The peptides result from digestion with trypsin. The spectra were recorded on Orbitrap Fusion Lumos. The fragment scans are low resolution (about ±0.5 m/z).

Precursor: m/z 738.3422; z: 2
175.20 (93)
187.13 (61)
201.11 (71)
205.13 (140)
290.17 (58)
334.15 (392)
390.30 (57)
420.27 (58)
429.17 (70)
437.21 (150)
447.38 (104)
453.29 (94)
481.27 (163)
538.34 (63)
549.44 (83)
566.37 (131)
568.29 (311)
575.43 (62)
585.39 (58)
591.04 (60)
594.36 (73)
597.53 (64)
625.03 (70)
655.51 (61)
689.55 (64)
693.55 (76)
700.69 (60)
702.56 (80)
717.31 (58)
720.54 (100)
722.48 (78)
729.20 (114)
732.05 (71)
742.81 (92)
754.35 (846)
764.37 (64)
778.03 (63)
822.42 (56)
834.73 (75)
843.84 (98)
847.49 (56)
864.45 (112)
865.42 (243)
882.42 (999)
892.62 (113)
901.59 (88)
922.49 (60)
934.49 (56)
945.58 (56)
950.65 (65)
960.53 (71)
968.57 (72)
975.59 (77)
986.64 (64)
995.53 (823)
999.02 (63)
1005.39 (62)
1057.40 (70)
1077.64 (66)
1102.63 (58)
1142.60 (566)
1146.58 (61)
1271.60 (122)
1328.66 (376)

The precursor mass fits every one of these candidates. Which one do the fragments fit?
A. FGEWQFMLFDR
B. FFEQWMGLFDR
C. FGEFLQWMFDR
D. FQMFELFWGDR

The peptide is FGEFLQWMFDR (C). The number of matched b and y ions is 8 for A, 5 for B, 15 for C and 4 for D.

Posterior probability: 0.99
Fragment annotation: y1 (175.20) | b2-H2O (187.13) | b2 (205.13) | y2 (290.17) | b3 (334.15) | y3-NH3 (420.27) | y3 (437.21) | a4 (453.29) | b4 (481.27) | a5 (566.37) | y4 (568.29) | b5 (594.36) | b6 (722.48) | parent-H2O 2+ (729.20) | y5 (754.35) | y6-H2O (864.45) | y6-NH3 (865.42) | y6 (882.42) | y7 (995.53) | y8 (1142.60) | y9 (1271.60) | y10 (1328.66)